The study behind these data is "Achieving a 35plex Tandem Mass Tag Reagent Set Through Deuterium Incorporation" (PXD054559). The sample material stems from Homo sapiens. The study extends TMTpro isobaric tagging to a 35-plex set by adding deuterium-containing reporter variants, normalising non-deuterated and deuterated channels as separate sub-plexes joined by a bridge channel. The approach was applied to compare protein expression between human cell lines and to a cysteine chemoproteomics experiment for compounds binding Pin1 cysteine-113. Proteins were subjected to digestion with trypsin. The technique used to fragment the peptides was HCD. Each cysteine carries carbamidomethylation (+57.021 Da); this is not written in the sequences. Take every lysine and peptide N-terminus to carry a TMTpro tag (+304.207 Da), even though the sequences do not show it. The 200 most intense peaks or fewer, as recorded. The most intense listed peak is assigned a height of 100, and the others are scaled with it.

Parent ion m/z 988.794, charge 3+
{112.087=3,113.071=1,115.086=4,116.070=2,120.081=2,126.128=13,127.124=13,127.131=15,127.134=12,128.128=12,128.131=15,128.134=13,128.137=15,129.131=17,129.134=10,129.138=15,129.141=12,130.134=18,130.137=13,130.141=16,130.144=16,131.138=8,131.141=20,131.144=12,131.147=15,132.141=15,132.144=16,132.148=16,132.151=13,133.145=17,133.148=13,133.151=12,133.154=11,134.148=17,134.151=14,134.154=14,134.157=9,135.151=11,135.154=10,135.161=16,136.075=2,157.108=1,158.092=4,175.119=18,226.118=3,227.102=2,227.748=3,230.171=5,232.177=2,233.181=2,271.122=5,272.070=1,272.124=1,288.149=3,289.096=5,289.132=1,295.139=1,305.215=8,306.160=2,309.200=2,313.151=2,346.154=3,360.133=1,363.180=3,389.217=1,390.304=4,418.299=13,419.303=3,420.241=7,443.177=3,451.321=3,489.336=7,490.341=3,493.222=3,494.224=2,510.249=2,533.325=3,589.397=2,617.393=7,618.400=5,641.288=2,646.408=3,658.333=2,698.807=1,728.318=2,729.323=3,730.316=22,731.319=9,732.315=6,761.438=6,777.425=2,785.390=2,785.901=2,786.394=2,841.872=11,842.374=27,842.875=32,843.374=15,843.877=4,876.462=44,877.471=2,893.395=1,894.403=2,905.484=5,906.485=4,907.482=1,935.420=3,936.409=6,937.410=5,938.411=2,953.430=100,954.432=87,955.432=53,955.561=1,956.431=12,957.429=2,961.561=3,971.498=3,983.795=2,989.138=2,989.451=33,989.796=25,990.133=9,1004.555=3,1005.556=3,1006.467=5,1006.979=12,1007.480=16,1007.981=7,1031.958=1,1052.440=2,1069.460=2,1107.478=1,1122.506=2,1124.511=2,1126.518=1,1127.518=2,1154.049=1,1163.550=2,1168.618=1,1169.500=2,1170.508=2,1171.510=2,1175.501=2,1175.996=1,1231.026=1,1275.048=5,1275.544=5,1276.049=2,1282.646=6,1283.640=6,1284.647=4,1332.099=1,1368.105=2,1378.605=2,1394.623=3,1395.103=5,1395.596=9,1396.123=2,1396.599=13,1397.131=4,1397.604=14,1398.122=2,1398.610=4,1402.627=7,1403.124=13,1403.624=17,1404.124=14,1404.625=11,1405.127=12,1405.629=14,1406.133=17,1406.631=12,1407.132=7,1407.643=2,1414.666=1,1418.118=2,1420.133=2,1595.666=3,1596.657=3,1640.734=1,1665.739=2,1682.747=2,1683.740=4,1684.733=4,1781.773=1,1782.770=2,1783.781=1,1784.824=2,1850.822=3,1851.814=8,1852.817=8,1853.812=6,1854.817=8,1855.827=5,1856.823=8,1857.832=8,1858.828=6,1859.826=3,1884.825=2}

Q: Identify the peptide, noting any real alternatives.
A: LAQCQVYDMRPETDPQSMFGMR
P(correct): 0.99

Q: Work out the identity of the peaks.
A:
112.087 → immonium R-NH3
120.081 → immonium F
126.128 → reporter
127.124 → reporter
127.131 → reporter
127.134 → reporter
128.128 → reporter
128.131 → reporter
128.134 → reporter
128.137 → reporter
129.131 → reporter
129.134 → reporter
129.138 → reporter
129.141 → reporter
130.134 → reporter
130.137 → reporter
130.141 → reporter
130.144 → reporter
131.138 → reporter
131.141 → reporter
131.144 → reporter
131.147 → reporter
132.141 → reporter
132.144 → reporter
132.148 → reporter
132.151 → reporter
133.145 → reporter
133.148 → reporter
133.151 → reporter
133.154 → reporter
134.148 → reporter
134.151 → reporter
134.154 → reporter
134.157 → reporter
135.151 → reporter
135.154 → reporter
135.161 → reporter
136.075 → immonium Y
157.108 → y1-H2O
158.092 → y1-NH3
175.119 → y1
288.149 → y2-H2O
289.132 → y2-NH3
295.139 → int. PQS-H2O
305.215 → whole tag
306.160 → y2
313.151 → int. PQS
346.154 → y3-NH3
360.133 → int. AQC
363.180 → y3
390.304 → a1
418.299 → b1
419.303 → b1 isotope
443.177 → int. PETD
489.336 → b2
490.341 → b2 isotope
493.222 → y4-NH3
494.224 → y4-NH3 isotope
510.249 → y4
589.397 → a3
617.393 → b3
618.400 → b3 isotope
641.288 → y5
728.318 → y6
777.425 → b4
785.390 → b10 2+
841.872 → y14 2+
905.484 → b5
906.485 → b5 isotope
907.482 → b5 2nd isotope
935.420 → y8-H2O
936.409 → y8-NH3
937.410 → y8-NH3 isotope
938.411 → y8-NH3 2nd isotope
953.430 → y8
954.432 → y8 isotope
955.432 → y8 2nd isotope
956.431 → y8 3rd isotope
1004.555 → b6
1005.556 → b6 isotope
1006.467 → b14 2+
1154.049 → b17-NH3 2+
1169.500 → y10
1170.508 → y10 isotope
1171.510 → y10 2nd isotope
1282.646 → b8
1283.640 → b8 isotope
1284.647 → b8 2nd isotope
1665.739 → y14-NH3
1682.747 → y14
1683.740 → y14 isotope
1684.733 → y14 2nd isotope

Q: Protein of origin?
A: Nuclear pore complex protein Nup205 (NUP205, Q92621), residues 1582 to 1603.